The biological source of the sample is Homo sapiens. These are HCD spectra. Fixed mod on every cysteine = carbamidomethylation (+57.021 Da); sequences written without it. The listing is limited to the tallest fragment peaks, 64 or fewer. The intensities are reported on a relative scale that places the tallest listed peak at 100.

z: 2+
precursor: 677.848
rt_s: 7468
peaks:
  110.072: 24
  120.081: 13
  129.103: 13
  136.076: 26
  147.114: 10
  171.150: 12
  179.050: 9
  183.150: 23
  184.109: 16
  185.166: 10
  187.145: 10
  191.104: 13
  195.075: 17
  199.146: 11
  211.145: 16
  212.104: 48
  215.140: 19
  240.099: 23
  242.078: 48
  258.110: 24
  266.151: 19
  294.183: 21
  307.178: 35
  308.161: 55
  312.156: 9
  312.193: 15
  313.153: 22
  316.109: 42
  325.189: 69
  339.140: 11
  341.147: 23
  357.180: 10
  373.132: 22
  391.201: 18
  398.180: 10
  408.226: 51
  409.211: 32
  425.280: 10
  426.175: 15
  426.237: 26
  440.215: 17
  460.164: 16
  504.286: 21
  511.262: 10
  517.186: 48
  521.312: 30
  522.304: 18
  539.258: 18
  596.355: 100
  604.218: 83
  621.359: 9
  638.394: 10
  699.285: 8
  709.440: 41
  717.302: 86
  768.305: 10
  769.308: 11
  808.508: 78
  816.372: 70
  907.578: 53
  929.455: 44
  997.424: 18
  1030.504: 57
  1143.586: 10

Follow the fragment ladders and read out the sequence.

The precursor has m/z 677.848 and charge 2+, which gives a neutral mass of 1353.681 Da.

y series from the C-terminal end, starting value H2O + H+ (19.018):
y1 179.050: +160.032 = C(+57.02)
y2 316.109: +137.059 = H
y3 373.132: +57.023 = G
y4 460.164: +87.032 = S
y5 517.186: +57.022 = G
y6 604.218: +87.032 = S
y7 717.302: +113.084 = L/I
y8 816.372: +99.070 = V
y9 929.455: +113.083 = L/I
y10 1030.504: +101.049 = T
y11 1143.586: +113.082 = L/I
Going from the last y ion to the whole peptide (MH+): 211.10 = tentatively N + P, order unknown

b ions, from the N-terminus, starting at a proton (1.007):
b2 212.104: +211.097 = tentatively N + P, order unknown
b3 325.189: +113.085 = L/I
b4 426.237: +101.048 = T
b6 638.394: +212.157 = tentatively L/I + V, order unknown

Combined: {211.097}LTLVLSGSGHC. These steps give only the mass of each gap. L is written for L/I.

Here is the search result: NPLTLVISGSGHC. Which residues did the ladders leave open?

Gap 211.097 -> NP (211.096)
Total: 1353.671 Da calculated, 1353.681 Da from the precursor.

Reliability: almost certain, 99%
Assigned peaks: 110.072 (imm(H)), 179.050 (y1), 183.150 (PL-CO internal), 184.109 (a2), 187.145 (LT-CO internal), 195.075 (b2-NH3), 211.145 (PL internal), 212.104 (b2), 215.140 (LT internal), 294.183 (PLT-H2O internal), 307.178 (b3-H2O), 308.161 (b3-NH3), 312.193 (PLT internal), 316.109 (y2), 325.189 (b3), 339.140 (GSGH internal), 373.132 (y3), 408.226 (b4-H2O), 409.211 (b4-NH3), 425.280 (PLTL internal), 426.237 (b4), 460.164 (y4), 517.186 (y5), 521.312 (b5-H2O), 604.218 (y6), 621.359 (b6-NH3), 638.394 (b6), 699.285 (y7-H2O), 717.302 (y7), 816.372 (y8), 929.455 (y9), 1030.504 (y10), 1143.586 (y11)